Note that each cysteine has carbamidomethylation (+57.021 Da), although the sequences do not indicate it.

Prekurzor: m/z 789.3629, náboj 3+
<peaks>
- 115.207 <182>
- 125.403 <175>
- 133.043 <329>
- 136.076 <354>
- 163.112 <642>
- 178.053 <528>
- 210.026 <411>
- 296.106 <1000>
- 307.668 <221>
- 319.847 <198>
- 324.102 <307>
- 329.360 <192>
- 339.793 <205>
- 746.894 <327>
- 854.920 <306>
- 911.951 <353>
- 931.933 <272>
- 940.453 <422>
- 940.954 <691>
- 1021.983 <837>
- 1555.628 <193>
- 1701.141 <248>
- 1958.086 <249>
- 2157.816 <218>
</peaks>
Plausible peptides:
* CYYGNTDAIIYVVDSADRDR | good
Chemical formula: C101H152N28O36S
Bonds covered: 5 of 19
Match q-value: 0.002
Observed mass: 2365.067 Da
Residues whose order the peaks leave open: C1-Y2, T6-D7, A8-R20
Assignments: a1 at 133.043 | Y immonium at 136.076 | a2 at 296.106 | b2 at 324.102 | y13++ at 746.894 | y15++ at 854.920 | y16++ at 911.951 | y17-NH3++ at 931.933 | y17++ at 940.453 | y17++ M+1 at 940.954 | y18++ at 1021.983

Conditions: The proteins were cleaved with trypsin. Acquired on Q Exactive with HCD.